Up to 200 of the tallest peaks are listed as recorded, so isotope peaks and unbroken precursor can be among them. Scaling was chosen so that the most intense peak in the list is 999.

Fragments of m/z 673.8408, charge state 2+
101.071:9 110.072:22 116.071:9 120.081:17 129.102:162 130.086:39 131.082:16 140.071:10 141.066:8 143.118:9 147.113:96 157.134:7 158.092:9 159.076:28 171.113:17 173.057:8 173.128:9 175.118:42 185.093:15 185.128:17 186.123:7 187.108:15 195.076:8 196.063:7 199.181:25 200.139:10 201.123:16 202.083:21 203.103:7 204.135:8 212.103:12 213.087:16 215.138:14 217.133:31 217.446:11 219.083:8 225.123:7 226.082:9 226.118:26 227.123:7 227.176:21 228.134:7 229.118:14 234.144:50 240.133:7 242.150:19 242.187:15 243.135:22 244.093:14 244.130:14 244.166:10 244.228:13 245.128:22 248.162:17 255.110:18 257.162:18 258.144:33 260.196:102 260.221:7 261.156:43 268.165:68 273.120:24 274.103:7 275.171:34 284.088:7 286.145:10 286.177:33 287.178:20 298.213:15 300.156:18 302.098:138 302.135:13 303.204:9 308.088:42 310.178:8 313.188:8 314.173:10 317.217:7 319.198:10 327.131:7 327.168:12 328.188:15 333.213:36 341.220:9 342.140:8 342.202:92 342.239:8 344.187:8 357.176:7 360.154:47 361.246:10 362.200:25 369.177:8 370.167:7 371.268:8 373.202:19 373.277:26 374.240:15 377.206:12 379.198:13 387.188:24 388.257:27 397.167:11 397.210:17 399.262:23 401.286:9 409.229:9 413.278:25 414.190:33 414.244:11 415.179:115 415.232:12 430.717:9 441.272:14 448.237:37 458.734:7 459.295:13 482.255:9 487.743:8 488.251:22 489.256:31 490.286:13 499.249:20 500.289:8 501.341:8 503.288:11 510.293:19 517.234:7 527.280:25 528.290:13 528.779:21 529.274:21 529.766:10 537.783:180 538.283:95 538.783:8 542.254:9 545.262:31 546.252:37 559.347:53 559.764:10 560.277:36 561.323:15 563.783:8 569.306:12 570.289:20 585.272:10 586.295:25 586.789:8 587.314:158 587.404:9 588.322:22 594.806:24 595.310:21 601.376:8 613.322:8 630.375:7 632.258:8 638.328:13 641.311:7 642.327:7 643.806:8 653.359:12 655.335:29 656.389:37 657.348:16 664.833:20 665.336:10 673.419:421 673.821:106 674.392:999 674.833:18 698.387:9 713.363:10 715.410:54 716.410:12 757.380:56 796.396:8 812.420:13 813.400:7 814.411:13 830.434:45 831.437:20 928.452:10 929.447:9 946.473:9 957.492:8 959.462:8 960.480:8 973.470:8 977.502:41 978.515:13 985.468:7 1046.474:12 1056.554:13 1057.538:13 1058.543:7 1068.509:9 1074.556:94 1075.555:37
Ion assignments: 147.113 y1 | 261.156 y2 | 362.200 y3 | 587.314 y5 | 715.410 y6 | 830.434 y7 | 977.502 y8 | 489.256 y8 2+ | 1074.556 y9 | 537.783 y9 2+ | 594.806 y10 2+ | 638.328 y11 2+ | 159.076 b2 | 273.120 b3 | 370.167 b4 | 517.234 b5 | 985.468 b9 | 129.102 y1-H2O | 130.086 y1-NH3 | 244.130 y2-NH3 | 569.306 y5-H2O | 570.289 y5-NH3 | 698.387 y6-NH3 | 812.420 y7-H2O | 813.400 y7-NH3 | 960.480 y8-NH3 | 1056.554 y9-H2O | 1057.538 y9-NH3 | 528.779 y9-H2O 2+ | 529.274 y9-NH3 2+ | 586.295 y10-NH3 2+ | 141.066 b2-H2O | 255.110 b3-H2O | 1068.509 b10-H2O | 131.082 a2 | 245.128 a3 | 664.833 precursor-H2O 2+ | 327.168 int(PQT) | 360.154 int(PFD) | 488.251 int(PFDK) | 713.363 int(PFDKPQ) | 101.071 imm. Q | 120.081 imm. F | 538.283 y9 2+ iso1 | 538.783 y9 2+ iso2 | 588.322 y5 iso1 | 595.310 y10 2+ iso1 | 665.336 precursor-H2O 2+ iso1 | 716.410 y6 iso1 | 831.437 y7 iso1 | 1058.543 y9-NH3 iso1 | 1075.555 y9 iso1
Match: ASNPFDKPQTNK
Reliability: 0.99
Modifications: none
Elemental formula: C58H91N17O20
Calculated monoisotopic mass: 1345.6626 Da
Precursor error: +3.3 ppm
Explained intensity: 29%
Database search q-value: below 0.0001
From protein: Reticulon (rtn1a, Q4G5V7)
Species: Danio rerio
Order taken from the database: P8-Q9

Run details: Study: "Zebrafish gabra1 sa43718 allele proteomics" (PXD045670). This one is from Danio rerio. The sample: material: whole brain homogenate. The proteins were cleaved with trypsin. The instrument in this experiment was Q Exactive.